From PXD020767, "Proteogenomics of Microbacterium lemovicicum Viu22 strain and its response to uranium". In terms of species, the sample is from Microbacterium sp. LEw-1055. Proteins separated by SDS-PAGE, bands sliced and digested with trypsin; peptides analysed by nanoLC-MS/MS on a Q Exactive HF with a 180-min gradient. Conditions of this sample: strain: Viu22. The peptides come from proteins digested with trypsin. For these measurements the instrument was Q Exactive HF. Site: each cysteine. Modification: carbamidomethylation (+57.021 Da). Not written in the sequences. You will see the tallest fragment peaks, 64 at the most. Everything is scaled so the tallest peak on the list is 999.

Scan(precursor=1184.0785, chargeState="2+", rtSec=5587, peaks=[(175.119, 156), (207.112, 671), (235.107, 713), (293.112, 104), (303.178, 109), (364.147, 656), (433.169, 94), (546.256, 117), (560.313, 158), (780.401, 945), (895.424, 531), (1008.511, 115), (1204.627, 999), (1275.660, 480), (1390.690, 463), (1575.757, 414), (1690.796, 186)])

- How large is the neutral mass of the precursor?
  2366.142 Da, from (m/z − 1.00728) × 2.

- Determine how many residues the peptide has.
  It contains 22 residues.

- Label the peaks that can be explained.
  y1 +R = 175.12, y2 +Q = 303.18, y5 +TGV = 560.31, y7 +GY = 780.40, y8 +D = 895.42, y9 +I = 1008.51, y11 +PV = 1204.63, y12 +A = 1275.66, y13 +D = 1390.69, y15 +GQ = 1575.76, y16 +D = 1690.80, b2 +AY = 235.11, b3 +E = 364.15, b5-H2O = 546.26, a2 = 207.11, int YE = 293.11

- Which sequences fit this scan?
  AYELSLDGQDAPVIDGYTGVQR
Chance of being right: 0.99